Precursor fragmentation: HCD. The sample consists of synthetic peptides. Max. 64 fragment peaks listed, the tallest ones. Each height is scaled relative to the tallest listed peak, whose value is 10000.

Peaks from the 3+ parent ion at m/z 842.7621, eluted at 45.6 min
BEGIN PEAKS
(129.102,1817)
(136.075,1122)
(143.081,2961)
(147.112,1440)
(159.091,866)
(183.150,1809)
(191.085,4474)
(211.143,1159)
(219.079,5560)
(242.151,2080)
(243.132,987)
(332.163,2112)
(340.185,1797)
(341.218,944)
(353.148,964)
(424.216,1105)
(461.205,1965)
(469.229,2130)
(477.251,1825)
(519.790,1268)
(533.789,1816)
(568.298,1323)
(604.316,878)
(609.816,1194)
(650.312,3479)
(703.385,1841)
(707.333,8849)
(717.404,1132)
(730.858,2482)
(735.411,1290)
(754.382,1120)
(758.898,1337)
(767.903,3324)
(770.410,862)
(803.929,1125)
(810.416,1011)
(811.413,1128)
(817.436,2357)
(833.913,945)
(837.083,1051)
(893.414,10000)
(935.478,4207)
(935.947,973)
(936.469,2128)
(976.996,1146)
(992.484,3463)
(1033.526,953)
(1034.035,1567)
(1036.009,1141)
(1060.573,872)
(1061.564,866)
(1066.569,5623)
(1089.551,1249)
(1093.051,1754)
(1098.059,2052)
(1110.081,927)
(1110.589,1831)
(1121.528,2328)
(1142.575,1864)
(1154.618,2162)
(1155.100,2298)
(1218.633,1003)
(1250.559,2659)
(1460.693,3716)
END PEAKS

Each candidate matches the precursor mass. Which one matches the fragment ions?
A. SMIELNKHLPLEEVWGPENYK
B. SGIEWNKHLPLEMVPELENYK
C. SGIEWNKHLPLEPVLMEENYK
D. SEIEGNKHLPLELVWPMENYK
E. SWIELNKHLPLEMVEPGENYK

Pick A, SMIELNKHLPLEEVWGPENYK.

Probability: 99%
Fragment ions:
y1-18: 129.102
immonium Y: 136.075
y1: 147.112
immonium W: 159.091
int LP-28: 183.150
a2: 191.085
int LP: 211.143
b2: 219.079
int IE: 243.132
b3: 332.163
int PLE: 340.185
y3: 424.216
b4: 461.205
int PLEE: 469.229
b8^2: 477.251
b9^2: 533.789
int PLEEV: 568.298
y5: 650.312
b12^2: 703.385
y6: 707.333
y12^2: 730.858
b13-18^2: 758.898
b13^2: 767.903
b14^2: 817.436
p-17^3: 837.083
y7: 893.414
b8-18: 935.478
b8-17: 936.469
y16^2: 976.996
y8: 992.484
y17^2: 1033.526
y17^2 13C: 1034.035
b9: 1066.569
y18-17^2: 1089.551
y18^2: 1098.059
y9: 1121.528
y19^2: 1154.618
y10: 1250.559
y12: 1460.693